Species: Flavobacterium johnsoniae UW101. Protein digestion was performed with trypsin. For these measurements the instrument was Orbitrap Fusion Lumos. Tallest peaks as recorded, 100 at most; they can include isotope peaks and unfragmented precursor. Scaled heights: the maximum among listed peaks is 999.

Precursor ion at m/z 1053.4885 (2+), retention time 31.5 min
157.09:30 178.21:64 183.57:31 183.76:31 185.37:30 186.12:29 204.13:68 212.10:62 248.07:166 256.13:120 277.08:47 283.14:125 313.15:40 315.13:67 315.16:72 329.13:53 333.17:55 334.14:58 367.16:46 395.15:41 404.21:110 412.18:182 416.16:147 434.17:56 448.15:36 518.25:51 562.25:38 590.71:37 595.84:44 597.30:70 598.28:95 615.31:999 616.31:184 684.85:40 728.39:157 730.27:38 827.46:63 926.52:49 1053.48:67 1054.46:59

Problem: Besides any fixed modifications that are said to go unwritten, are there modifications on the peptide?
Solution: Yes. Modification list: carbamidomethylation on C2 and oxidation on M6.

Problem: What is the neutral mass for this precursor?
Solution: 2104.962 Da, i.e. (m/z − 1.00728) × 2.

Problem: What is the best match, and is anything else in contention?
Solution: SC[Carbamidomethyl]VSVM[Oxidation]EGNEAVVIPNAEGK - 99%

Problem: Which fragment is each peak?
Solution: 186.12 = y2-H2O, 204.13 = y2, 212.10 = internal PN, 248.07 = b2, 277.08 = internal M[Oxidation]E, 283.14 = internal PNA, 315.13 = internal NEA, 315.16 = y3-H2O, 329.13 = b3-H2O, 333.17 = y3, 334.14 = internal SVM[Oxidation], 404.21 = y4, 412.18 = internal PNAE, 416.16 = b4-H2O, 434.17 = b4, 448.15 = internal M[Oxidation]EGN, 518.25 = y5, 597.30 = y6-H2O, 598.28 = y6-NH3, 615.31 = y6, 616.31 = y6 M+1, 728.39 = y7, 827.46 = y8, 926.52 = y9